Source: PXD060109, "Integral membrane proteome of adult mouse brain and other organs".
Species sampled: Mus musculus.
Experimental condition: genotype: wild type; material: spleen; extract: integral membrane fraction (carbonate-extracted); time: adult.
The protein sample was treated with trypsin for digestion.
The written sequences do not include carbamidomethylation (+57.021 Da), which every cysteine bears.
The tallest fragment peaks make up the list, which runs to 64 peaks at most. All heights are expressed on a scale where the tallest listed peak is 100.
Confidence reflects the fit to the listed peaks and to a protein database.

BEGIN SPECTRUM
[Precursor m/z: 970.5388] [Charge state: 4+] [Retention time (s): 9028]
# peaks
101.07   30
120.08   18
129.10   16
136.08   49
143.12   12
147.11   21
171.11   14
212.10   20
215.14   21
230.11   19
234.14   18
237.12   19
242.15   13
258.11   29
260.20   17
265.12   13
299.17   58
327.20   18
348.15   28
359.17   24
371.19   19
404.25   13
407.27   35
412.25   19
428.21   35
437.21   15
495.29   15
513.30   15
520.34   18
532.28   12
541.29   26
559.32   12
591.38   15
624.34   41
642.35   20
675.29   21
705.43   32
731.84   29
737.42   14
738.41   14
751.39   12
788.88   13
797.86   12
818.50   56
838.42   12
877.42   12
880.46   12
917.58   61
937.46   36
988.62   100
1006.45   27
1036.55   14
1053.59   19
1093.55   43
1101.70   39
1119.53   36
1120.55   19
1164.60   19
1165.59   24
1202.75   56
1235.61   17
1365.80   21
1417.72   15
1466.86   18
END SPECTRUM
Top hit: VAQEITIGQLIPHLQGTDQEIQTYTIAVINALFLK
Assignment confidence: firm, 99%
Modified residues: none | Calculated monoisotopic mass: 3878.1193 Da | Bond coverage: 19 of 34 | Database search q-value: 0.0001 | Neutral mass: 3878.126 Da | Order not fixed by the main ion series: V1-A2, I7-L10, I11-Q22
What each peak is:
mz,ion
101.07,Imm-Q
120.08,Imm-F
129.10,y1-H2O
136.08,Imm-Y
143.12,a2
147.11,y1
171.11,b2
212.10,internal QT-H2O
215.14,internal IT
230.11,internal QT
237.12,internal TY-CO
242.15,internal QL
258.11,internal QE
260.20,y2
265.12,internal TY
299.17,b3
327.20,internal VIN
371.19,internal QEI
407.27,y3
412.25,internal IGQL
428.21,b4
513.30,a5
520.34,y4
541.29,b5
591.38,y5
624.34,b6-H2O
642.35,b6
705.43,y6
737.42,b7-H2O
738.41,b7-NH3
818.50,y7
917.58,y8
988.62,y9
1036.55,b10-NH3
1053.59,b10
1101.70,y10
1202.75,y11
1365.80,y12
1466.86,y13